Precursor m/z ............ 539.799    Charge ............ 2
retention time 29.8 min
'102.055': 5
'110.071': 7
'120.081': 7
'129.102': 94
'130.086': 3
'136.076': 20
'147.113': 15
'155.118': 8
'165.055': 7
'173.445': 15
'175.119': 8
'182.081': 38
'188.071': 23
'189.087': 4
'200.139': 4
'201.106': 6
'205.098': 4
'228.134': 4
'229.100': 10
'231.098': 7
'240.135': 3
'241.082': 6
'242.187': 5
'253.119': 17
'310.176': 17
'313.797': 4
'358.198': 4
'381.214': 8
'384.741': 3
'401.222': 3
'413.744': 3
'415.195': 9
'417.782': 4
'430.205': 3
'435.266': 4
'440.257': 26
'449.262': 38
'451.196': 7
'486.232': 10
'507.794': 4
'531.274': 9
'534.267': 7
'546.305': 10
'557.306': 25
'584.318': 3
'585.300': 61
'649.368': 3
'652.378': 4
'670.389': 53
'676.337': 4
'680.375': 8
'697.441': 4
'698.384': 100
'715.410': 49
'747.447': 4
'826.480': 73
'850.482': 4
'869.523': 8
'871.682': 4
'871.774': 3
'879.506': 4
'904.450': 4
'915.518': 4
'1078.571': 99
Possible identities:
- EERAVIKAY	0.99
Mods: none; Share of listed intensity explained: 51%; Backbone bonds with an ion: 6 of 8; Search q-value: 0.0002; Protein: U11/U12 small nuclear ribonucleoprotein 35 kDa protein (SNRNP35, Q16560); Location: 101-109; Order not fixed by the main ion series: E1-R3
Ion assignments: 182.081 (y1+ +Y) | 253.119 (y2+ +A) | 381.214 (y3+ +K) | 415.195 (b3+ +EER) | 486.232 (b4+ +A) | 585.300 (b5+ +V) | 698.384 (b6+ +I) | 826.480 (b7+ +K) | 413.744 (b7++) | 449.262 (b8++ +A) | 241.082 (b2-H2O+) | 680.375 (b6-H2O+) | 879.506 (b8-H2O+) | 440.257 (b8-H2O++) | 102.055 (a1+) | 231.098 (a2+) | 557.306 (a5+) | 670.389 (a6+) | 200.139 (internal KA) | 242.187 (internal IK) | 136.076 (immonium Y)

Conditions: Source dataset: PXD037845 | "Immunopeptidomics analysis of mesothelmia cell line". Sample from Homo sapiens. No protease was added before measurement. Analysis was carried out on Orbitrap Fusion.